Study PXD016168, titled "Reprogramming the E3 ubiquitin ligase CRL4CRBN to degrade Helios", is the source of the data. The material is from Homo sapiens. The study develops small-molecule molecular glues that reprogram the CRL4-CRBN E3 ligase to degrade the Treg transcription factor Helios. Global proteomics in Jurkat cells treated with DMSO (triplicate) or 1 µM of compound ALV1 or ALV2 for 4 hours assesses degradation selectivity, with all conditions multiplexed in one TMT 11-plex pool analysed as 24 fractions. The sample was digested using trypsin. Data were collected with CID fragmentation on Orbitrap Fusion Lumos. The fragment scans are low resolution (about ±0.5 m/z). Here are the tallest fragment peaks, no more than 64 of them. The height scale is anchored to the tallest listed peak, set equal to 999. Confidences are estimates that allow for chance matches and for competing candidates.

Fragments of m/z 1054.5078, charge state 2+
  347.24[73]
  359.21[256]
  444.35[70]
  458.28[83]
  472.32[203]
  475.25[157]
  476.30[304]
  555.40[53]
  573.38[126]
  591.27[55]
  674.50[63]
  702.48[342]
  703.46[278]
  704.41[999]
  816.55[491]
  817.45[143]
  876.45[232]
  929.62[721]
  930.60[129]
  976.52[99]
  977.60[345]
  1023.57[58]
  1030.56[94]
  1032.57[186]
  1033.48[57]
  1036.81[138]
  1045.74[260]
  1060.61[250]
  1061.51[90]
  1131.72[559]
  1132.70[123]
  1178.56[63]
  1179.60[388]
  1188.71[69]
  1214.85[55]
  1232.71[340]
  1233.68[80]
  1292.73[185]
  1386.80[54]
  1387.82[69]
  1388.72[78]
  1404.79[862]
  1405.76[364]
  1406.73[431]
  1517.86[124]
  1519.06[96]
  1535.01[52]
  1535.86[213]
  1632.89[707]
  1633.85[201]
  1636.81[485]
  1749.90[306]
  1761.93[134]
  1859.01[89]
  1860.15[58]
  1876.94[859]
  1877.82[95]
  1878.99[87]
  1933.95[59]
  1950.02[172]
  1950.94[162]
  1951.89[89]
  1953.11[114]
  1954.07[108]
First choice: [TMT6plex]-EITENLMATGDLDQ[Deamidated]DGR, 85%; alternatively anything else, 15%
Share of listed intensity explained: 88% | Backbone bonds with an ion: 15 of 16 | Organism: Homo sapiens | Observed mass: 2107.001 Da | Residues the ladder does not order: G10-D11
Interpreted peaks:
347.24 → y3
359.21 → b1
444.35 → a2
458.28 → y4-H2O
472.32 → b2
476.30 → y4
555.40 → b3-H2O
573.38 → b3
591.27 → y5
674.50 → a4
702.48 → b4
704.41 → y6
816.55 → b5
817.45 → b5 isotope
876.45 → y8
929.62 → b6
930.60 → b6 isotope
977.60 → y9
1030.56 → y10-H2O
1032.57 → a7
1045.74 → parent-H2O++
1060.61 → b7
1061.51 → b7 isotope
1131.72 → b8
1132.70 → b8 isotope
1179.60 → y11
1214.85 → b9-H2O
1232.71 → b9
1233.68 → b9 isotope
1292.73 → y12
1386.80 → b11-H2O
1387.82 → b11-NH3
1388.72 → y13-H2O
1404.79 → b11
1405.76 → b11 isotope
1406.73 → y13
1517.86 → b12
1519.06 → b12 isotope
1535.86 → y14
1632.89 → b13
1633.85 → b13 isotope
1636.81 → y15
1749.90 → y16
1761.93 → b14
1859.01 → b15-H2O
1860.15 → b15-H2O isotope
1876.94 → b15
1877.82 → b15 isotope
1933.95 → b16